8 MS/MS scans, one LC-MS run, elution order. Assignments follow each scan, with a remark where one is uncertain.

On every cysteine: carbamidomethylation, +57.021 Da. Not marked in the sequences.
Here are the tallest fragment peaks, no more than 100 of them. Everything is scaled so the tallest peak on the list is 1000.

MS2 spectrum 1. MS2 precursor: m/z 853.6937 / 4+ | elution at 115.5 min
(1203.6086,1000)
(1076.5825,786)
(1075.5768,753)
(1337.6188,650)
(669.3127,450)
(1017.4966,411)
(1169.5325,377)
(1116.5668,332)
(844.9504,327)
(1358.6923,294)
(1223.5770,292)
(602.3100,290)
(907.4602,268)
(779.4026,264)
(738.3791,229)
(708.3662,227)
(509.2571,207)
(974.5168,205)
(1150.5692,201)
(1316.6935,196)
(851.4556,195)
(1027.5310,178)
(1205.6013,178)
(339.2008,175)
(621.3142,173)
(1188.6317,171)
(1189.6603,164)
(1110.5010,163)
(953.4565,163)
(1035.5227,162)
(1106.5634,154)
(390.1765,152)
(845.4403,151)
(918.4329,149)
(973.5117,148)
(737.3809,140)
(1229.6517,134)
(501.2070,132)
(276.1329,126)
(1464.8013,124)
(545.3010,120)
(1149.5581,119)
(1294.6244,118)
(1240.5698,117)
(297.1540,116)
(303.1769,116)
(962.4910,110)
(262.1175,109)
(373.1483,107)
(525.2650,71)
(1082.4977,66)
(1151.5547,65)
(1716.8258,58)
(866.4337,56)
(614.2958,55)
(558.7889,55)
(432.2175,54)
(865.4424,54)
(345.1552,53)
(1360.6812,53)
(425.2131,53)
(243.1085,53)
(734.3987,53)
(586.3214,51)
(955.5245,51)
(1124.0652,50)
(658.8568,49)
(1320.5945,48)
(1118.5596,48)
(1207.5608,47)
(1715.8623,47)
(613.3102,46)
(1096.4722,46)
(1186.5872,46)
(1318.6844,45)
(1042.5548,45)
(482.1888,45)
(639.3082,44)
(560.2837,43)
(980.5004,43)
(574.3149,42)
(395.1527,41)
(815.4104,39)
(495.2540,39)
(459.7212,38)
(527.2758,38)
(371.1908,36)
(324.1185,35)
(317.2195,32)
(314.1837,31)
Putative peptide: AAISDKTCAVVLEPIQGEGGVLPAQQAYLEGAR
Chance of being right: 0.99
Lower-ranked matches: nothing close
Modified residues: only the fixed ones; Bond coverage: 17 of 32; From protein: Succinylornithine transaminase/acetylornithine aminotransferase (aruC, O30508); Position in protein: 181-213
Matched peaks: 297.1540 -> int(PAQ); 303.1769 -> y3; 339.2008 -> int(PIQ); 371.1908 -> int(LEGA); 390.1765 -> int(KTC); 425.2131 -> int(PAQQ); 432.2175 -> y4; 459.7212 -> b9²⁺; 509.2571 -> b10²⁺; 525.2650 -> int(PIQGE); 545.3010 -> y5; 558.7889 -> b11²⁺; 586.3214 -> b6; 602.3100 -> y11²⁺; 658.8568 -> y12²⁺; 708.3662 -> y6; 779.4026 -> y7; 907.4602 -> y8; 918.4329 -> b9; 1017.4966 -> b10; 1027.5310 -> y20²⁺; 1035.5227 -> y9; 1106.5634 -> y10; 1116.5668 -> b11; 1186.5872 -> y11-NH3; 1203.6086 -> y11; 1229.6517 -> b12; 1316.6935 -> y12; 1358.6923 -> b13; 1715.8623 -> y17

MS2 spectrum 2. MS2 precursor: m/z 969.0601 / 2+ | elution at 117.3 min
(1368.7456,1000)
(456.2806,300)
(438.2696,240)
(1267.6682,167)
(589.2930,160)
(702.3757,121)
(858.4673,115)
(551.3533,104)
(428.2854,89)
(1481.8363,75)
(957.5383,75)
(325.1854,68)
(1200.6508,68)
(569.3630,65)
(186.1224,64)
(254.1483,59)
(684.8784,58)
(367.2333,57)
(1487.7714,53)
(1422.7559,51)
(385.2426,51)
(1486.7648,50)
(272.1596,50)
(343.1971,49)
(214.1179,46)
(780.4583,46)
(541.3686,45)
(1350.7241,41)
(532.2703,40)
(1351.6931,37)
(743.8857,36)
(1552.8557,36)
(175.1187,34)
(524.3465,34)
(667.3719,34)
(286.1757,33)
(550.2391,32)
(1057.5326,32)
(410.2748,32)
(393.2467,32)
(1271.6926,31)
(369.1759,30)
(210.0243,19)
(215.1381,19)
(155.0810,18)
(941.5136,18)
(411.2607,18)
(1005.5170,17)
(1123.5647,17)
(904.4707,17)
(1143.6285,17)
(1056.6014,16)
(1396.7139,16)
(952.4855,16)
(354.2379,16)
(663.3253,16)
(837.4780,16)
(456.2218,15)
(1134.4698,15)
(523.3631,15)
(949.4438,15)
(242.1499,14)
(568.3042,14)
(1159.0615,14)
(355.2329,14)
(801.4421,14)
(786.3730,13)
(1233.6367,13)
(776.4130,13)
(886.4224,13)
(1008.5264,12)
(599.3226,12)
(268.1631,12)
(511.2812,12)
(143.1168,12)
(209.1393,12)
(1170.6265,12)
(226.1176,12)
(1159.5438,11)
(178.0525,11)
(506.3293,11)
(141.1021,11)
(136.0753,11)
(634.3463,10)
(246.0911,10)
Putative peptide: GLTLAIPAGSVVGVIGPSGSGK
Chance of being right: 0.99
Lower-ranked matches: nothing close
Modified residues: none; Bond coverage: 14 of 21; From protein: Alkaline protease secretion ATP-binding protein AprD (aprD, Q03024); Position in protein: 351-372
Matched peaks: 143.1168 -> a2; 155.0810 -> int(GP); 186.1224 -> y2-H2O; 215.1381 -> int(LT); 226.1176 -> int(PAG); 254.1483 -> b3-H2O; 268.1631 -> int(IGP); 272.1596 -> b3; 286.1757 -> int(TLA); 343.1971 -> int(GSVV); 355.2329 -> int(VVGV); 367.2333 -> b4-H2O; 385.2426 -> b4; 428.2854 -> a5; 438.2696 -> b5-H2O; 456.2806 -> b5; 532.2703 -> y6; 541.3686 -> a6; 551.3533 -> b6-H2O; 569.3630 -> b6; 589.2930 -> y7; 684.8784 -> y16²⁺; 702.3757 -> y8; 801.4421 -> y9; 858.4673 -> y10; 957.5383 -> y11; 1056.6014 -> y12; 1143.6285 -> y13; 1200.6508 -> y14; 1271.6926 -> y15; 1350.7241 -> y16-H2O; 1368.7456 -> y16; 1481.8363 -> y17; 1552.8557 -> y18
Another precursor seems to contribute: ELGNQEPLGTLDVSFYR [z=2] - 175.1187 -> y1; 786.3730 -> y6; 1057.5326 -> y9; 1267.6682 -> y11; 1396.7139 -> y12

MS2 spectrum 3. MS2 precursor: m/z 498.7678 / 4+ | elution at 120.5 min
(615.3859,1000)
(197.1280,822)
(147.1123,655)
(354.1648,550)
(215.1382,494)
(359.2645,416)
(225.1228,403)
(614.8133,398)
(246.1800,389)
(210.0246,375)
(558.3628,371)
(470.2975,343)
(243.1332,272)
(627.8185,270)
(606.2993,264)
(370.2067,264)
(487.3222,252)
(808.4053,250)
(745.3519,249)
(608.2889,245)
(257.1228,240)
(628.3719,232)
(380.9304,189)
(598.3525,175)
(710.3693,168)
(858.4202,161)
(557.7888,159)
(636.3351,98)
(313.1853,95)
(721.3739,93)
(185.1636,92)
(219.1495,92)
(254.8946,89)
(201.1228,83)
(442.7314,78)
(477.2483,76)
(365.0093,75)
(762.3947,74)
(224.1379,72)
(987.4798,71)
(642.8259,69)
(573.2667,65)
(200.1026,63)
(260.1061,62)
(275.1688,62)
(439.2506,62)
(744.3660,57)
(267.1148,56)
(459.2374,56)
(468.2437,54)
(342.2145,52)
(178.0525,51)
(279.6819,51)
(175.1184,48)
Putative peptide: EIELKDKFENMGAQLVK
Chance of being right: 0.90
Lower-ranked matches: nothing close
Modified residues: none; Bond coverage: 7 of 16; From protein: Chaperonin GroEL (groEL, P30718); Position in protein: 59-75
Matched peaks: 147.1123 -> y1; 200.1026 -> int(AQ); 215.1382 -> a2; 225.1228 -> b2-H2O; 243.1332 -> b2; 246.1800 -> y2; 257.1228 -> int(GAQ); 260.1061 -> int(MGA); 279.6819 -> y5²⁺; 313.1853 -> int(AQL); 354.1648 -> b3-H2O; 359.2645 -> y3; 370.2067 -> int(GAQL); 470.2975 -> y4-NH3; 487.3222 -> y4; 557.7888 -> b9-H2O²⁺; 558.3628 -> y5; 598.3525 -> y6-NH3; 614.8133 -> b10-H2O²⁺; 615.3859 -> y6; 710.3693 -> b6-H2O; 744.3660 -> b13-H2O²⁺

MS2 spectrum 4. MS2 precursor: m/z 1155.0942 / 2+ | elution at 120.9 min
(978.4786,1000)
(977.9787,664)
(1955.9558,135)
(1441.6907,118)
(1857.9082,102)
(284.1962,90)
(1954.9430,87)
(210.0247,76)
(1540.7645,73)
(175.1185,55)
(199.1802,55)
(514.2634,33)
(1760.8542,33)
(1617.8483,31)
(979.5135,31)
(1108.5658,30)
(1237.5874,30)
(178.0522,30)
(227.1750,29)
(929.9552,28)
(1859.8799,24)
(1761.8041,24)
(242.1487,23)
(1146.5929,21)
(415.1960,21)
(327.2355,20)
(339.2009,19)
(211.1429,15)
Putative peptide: LIGAPPGYVGFEEGGYLTEAIR
Chance of being right: 0.99
Lower-ranked matches: nothing close
Modified residues: none; Bond coverage: 11 of 21; From protein: Chaperone protein ClpB (clpB, Q9HVN5); Position in protein: 646-667
Matched peaks: 175.1185 -> y1; 199.1802 -> a2; 227.1750 -> b2; 242.1487 -> int(IGA); 284.1962 -> b3; 339.2009 -> int(IGAP); 415.1960 -> int(PPGY); 514.2634 -> int(PPGYV); 977.9787 -> y18²⁺; 978.4786 -> y18²⁺+i; 979.5135 -> y9; 1108.5658 -> y10; 1146.5929 -> prec-NH3²⁺; 1237.5874 -> y11; 1441.6907 -> y13; 1540.7645 -> y14; 1760.8542 -> y16; 1857.9082 -> y17; 1954.9430 -> y18; 1955.9558 -> y18+i

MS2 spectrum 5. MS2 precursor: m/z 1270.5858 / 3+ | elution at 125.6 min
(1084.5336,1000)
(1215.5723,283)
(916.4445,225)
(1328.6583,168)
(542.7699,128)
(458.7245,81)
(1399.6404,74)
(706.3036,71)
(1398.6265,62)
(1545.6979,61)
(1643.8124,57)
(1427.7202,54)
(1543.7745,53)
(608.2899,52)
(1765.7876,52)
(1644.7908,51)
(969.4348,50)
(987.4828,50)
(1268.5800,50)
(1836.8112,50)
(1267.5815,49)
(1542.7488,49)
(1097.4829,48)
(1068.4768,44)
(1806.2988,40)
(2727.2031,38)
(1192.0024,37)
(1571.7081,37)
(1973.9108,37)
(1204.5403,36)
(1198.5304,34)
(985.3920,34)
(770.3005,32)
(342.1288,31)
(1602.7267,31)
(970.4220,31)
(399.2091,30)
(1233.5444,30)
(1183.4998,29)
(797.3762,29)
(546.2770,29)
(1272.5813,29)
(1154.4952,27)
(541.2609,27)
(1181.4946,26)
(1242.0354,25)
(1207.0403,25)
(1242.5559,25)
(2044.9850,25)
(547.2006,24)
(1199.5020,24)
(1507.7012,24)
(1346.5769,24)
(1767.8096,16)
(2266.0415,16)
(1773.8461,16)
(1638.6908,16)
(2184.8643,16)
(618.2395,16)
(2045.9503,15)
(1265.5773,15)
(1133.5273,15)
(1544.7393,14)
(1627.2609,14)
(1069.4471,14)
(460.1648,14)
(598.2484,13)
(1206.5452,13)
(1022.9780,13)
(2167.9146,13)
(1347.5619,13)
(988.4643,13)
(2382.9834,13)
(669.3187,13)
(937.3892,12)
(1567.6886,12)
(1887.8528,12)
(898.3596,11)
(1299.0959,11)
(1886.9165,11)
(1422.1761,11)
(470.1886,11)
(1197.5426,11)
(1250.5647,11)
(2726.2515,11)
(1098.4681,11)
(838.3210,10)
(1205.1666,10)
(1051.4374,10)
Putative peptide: AKPEDQGAGDQGLMFGYASNETDVLMPAPICFSHR
Chance of being right: 0.99
Lower-ranked matches: nothing close
Modified residues: only the fixed ones; Bond coverage: 23 of 34; From protein: S-adenosylmethionine synthase (metK, Q9I5Z0); Position in protein: 111-145
Matched peaks: 342.1288 -> int(PED); 399.2091 -> y3; 458.7245 -> y7²⁺; 460.1648 -> int(NETD); 470.1886 -> int(PEDQ); 541.2609 -> b5; 542.7699 -> y9²⁺; 546.2770 -> y4; 598.2484 -> int(PEDQGA); 608.2899 -> y10²⁺; 669.3187 -> b6; 706.3036 -> y5; 797.3762 -> b8; 916.4445 -> y7; 969.4348 -> b10; 987.4828 -> y8; 1022.9780 -> y18²⁺; 1084.5336 -> y9; 1097.4829 -> b11; 1154.4952 -> b12; 1183.4998 -> b23-NH3²⁺; 1192.0024 -> b23²⁺; 1198.5304 -> y10-NH3; 1206.5452 -> y21²⁺; 1207.0403 -> y21²⁺+i; 1215.5723 -> y10; 1250.5647 -> b13-NH3; 1267.5815 -> b13; 1268.5800 -> b13+i; 1328.6583 -> y11; 1398.6265 -> b14; 1399.6404 -> b14+i; 1427.7202 -> y12; 1542.7488 -> y13; 1545.6979 -> b15; 1602.7267 -> b16; 1643.8124 -> y14; 1765.7876 -> b17; 1836.8112 -> b18; 1973.9108 -> y17; 2382.9834 -> b23

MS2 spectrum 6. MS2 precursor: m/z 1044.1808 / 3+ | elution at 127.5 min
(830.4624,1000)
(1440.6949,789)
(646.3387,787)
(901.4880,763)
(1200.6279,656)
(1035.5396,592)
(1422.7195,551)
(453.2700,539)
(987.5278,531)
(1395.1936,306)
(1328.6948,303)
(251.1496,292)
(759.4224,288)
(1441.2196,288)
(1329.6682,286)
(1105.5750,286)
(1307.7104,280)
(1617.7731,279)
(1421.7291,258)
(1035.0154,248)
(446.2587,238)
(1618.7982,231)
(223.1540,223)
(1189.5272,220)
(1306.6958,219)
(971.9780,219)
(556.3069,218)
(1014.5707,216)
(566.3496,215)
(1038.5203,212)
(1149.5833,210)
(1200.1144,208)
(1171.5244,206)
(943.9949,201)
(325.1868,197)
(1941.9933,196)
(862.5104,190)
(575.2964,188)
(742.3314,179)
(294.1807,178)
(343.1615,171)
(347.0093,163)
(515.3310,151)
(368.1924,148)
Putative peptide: GLNTAVGDEGGFAPNLSSNEDALAAIAEAVEK
Chance of being right: 0.90
Lower-ranked matches: nothing close
Modified residues: none; Bond coverage: 12 of 31; From protein: Enolase (eno, Q9HXZ5); Position in protein: 201-232
Matched peaks: 368.1924 -> b4-H2O; 446.2587 -> y4; 556.3069 -> b6; 575.2964 -> y5; 646.3387 -> y6; 759.4224 -> y7; 830.4624 -> y8; 901.4880 -> y9; 1014.5707 -> y10; 1038.5203 -> prec-NH3³⁺; 1171.5244 -> b13-H2O; 1189.5272 -> b13; 1200.6279 -> y12; 1329.6682 -> y13; 1617.7731 -> y16; 1941.9933 -> y19

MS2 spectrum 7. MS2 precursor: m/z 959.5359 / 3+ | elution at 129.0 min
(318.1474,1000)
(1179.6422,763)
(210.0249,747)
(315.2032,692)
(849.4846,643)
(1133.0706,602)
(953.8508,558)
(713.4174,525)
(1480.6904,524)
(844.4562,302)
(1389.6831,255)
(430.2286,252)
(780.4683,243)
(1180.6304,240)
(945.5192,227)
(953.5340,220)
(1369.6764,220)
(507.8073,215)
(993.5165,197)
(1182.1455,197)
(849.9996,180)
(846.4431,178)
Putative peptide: RVEELVGAPIDIISTGPDRNETIILR
Chance of being right: 0.60
Lower-ranked matches: nothing close
Matched peaks: 507.8073 -> y8²⁺; 849.4846 -> y15²⁺; 953.5340 -> prec-H2O³⁺; 953.8508 -> prec-NH3³⁺; 1179.6422 -> b11; 1182.1455 -> y22²⁺

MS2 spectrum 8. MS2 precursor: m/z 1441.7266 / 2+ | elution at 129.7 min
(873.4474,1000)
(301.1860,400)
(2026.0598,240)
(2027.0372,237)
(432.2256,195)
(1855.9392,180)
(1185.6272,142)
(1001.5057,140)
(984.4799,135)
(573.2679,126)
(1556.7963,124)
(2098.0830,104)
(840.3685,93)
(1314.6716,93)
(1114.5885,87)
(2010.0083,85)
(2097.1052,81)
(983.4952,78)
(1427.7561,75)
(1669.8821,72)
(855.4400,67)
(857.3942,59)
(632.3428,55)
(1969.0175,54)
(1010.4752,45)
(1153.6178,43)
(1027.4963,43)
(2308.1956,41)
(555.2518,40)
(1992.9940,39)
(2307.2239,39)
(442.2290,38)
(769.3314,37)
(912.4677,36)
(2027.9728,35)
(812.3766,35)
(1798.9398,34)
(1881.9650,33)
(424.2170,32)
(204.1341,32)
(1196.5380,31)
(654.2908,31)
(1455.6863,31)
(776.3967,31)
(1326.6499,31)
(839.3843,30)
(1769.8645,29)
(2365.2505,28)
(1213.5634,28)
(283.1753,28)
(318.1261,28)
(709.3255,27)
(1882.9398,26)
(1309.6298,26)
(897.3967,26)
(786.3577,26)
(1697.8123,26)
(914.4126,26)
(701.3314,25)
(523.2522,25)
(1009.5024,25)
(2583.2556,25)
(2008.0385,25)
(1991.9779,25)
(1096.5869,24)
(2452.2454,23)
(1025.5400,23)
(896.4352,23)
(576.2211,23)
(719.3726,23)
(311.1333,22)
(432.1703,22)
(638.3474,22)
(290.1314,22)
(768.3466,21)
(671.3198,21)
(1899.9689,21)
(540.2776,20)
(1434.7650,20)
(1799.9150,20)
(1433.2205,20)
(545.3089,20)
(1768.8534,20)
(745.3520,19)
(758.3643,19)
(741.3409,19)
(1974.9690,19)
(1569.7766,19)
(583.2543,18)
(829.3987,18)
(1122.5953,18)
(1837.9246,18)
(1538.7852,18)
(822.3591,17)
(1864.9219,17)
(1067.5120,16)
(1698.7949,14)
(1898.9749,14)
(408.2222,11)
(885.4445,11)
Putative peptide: WMNSGPLAGLGEIELEALQPGSSIMPGK
Chance of being right: 0.99
Lower-ranked matches: nothing close
Modified residues: none; Bond coverage: 23 of 27; From protein: Fumarate hydratase class II 2 (fumC2, Q51404); Position in protein: 291-318
Matched peaks: 204.1341 -> y2; 283.1753 -> y3-H2O; 290.1314 -> a2; 301.1860 -> y3; 318.1261 -> b2; 432.1703 -> b3; 432.2256 -> y4; 442.2290 -> int(EALQ); 545.3089 -> y5; 573.2679 -> int(PGSSIM); 576.2211 -> b5; 632.3428 -> y6; 719.3726 -> y7; 758.3643 -> a7; 768.3466 -> b7-H2O; 769.3314 -> b7-NH3; 776.3967 -> y8; 786.3577 -> b7; 829.3987 -> a8; 839.3843 -> b8-H2O; 840.3685 -> b8-NH3; 855.4400 -> y9-H2O; 857.3942 -> b8; 873.4474 -> y9; 897.3967 -> b9-NH3; 914.4126 -> b9; 983.4952 -> y10-H2O; 984.4799 -> y10-NH3; 1001.5057 -> y10; 1009.5024 -> b10-H2O; 1010.4752 -> b10-NH3; 1027.4963 -> b10; 1096.5869 -> y11-H2O; 1114.5885 -> y11; 1185.6272 -> y12; 1196.5380 -> b12-NH3; 1213.5634 -> b12; 1309.6298 -> b13-NH3; 1314.6716 -> y13; 1326.6499 -> b13; 1427.7561 -> y14; 1433.2205 -> prec-NH3²⁺; 1455.6863 -> b14; 1538.7852 -> y15-H2O; 1556.7963 -> y15; 1669.8821 -> y16; 1697.8123 -> b16; 1768.8534 -> b17; 1769.8645 -> b17+i; 1798.9398 -> y17; 1837.9246 -> y18-H2O; 1855.9392 -> y18; 1864.9219 -> b18-NH3; 1969.0175 -> y19; 1991.9779 -> b19-H2O; 1992.9940 -> b19-H2O+i; 2008.0385 -> y20-H2O; 2010.0083 -> b19; 2026.0598 -> y20; 2097.1052 -> y21; 2307.2239 -> y23

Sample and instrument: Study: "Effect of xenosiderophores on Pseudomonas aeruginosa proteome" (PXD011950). The sample is from Pseudomonas aeruginosa PAO1. The sample: strain: PAO1; material: cell lysate; medium: iron-starvation medium. Digestion protease: trypsin. The data come from Q Exactive.